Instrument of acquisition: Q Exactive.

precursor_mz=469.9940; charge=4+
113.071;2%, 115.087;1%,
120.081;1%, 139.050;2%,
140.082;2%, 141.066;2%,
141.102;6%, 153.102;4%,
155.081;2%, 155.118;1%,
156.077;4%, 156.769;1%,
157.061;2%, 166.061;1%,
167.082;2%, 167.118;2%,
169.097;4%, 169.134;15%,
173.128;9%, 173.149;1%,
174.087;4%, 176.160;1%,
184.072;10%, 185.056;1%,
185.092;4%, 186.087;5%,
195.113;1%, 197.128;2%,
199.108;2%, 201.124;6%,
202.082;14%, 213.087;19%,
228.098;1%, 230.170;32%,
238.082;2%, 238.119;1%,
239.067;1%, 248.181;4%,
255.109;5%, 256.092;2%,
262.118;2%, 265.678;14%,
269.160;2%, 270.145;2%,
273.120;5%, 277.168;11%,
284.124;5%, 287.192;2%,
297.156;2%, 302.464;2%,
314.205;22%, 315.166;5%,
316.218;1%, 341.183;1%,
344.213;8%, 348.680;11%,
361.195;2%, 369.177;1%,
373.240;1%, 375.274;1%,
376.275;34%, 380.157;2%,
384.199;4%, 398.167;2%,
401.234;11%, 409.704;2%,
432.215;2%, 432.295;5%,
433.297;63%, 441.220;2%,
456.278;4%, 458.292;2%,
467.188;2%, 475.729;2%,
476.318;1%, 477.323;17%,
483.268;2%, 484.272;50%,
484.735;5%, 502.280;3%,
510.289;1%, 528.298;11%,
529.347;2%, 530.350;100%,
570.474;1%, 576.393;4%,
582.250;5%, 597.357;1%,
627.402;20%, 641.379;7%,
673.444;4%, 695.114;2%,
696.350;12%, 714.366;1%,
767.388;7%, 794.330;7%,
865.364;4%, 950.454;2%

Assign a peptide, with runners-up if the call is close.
{"[TMT6plex]-GGGT[Phospho]PDANSLAPPGK[TMT6plex]": 0.99}

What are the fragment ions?
141.102 is internal AP-28 | 155.081 is internal PG | 167.118 is internal PP-28 | 169.097 is internal AP | 173.128 is internal SL-28 | 174.087 is internal NS-28 | 184.072 is internal NS-18 | 185.092 is internal PD-28 | 186.087 is internal AN | 195.113 is internal PP | 201.124 is internal SL | 202.082 is internal NS | 213.087 is internal PD | 230.170 is intact tag | 255.109 is internal ANS-18 | 265.678 is y3^2 | 273.120 is internal ANS | 284.124 is internal PDA | 287.192 is b1 | 297.156 is internal NSL-18 | 314.205 is y4^2 | 315.166 is internal NSL | 316.218 is a2 | 344.213 is b2 | 373.240 is a3 | 376.275 is y1 | 384.199 is y13^4 | 398.167 is internal PDAN | 401.234 is b3 | 433.297 is y2 | 484.272 is b4-98 | 530.350 is y3 | 582.250 is b4 | 627.402 is y4 | 696.350 is b6-98 | 794.330 is b6 | 865.364 is b7